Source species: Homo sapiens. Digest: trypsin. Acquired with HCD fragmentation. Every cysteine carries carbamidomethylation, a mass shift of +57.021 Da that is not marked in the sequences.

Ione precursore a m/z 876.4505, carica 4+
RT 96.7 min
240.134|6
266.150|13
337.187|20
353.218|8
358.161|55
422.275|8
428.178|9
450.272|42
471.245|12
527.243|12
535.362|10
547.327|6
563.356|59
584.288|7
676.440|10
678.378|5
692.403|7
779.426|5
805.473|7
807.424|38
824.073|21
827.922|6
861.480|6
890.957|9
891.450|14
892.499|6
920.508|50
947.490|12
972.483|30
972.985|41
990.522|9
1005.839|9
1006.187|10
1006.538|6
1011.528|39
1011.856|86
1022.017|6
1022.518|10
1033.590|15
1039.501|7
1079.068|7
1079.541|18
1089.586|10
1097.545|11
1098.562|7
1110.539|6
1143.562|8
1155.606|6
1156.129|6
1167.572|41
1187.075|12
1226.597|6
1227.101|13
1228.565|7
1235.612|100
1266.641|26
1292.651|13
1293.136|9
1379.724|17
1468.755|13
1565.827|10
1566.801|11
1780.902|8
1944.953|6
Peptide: DLELPPAALIPSENVYSQWLVGYAASRHFMK
How sure: almost certain, 99%
Runners-up: nothing close
Formula: C162H244N40O45S; Precursor mass error: -0.7 ppm; Cleavages seen: 16 of 30; Species: Homo sapiens; Residues whose order the peaks leave open: D1-E3, P5-A8, E13-N14, S17-W19, A24-S26, R27-K31
Ions assigned:
- 1235.612: y21^2
- 1011.856: y27^3 iso1
- 563.356: internal PPAALI
- 358.161: b3
- 920.508: b9
- 450.272: internal PPAAL
- 972.985: y16^2 iso1
- 1167.572: y10
- 1011.528: y27^3
- 807.424: b8
- 972.483: y16^2
- 1266.641: y11
- 824.073: y21^3
- 337.187: internal PPAA
- 1379.724: y12
- 1033.590: b10
- 1227.101: y21-NH3^2
- 266.150: internal PPA
- 1187.075: y20^2
- 471.245: b4
- 527.243: internal PSENV
- 947.490: y8
- 1022.518: y17^2 iso1
- 890.957: y15^2
- 428.178: internal PSEN
- 1780.902: y15
- 1143.562: y19^2
- 353.218: internal PAAL
- 584.288: y10^2
- 240.134: y5^3
- 1110.539: y9
- 1226.597: y21-H2O^2
- 1022.017: y17^2
- 779.426: a8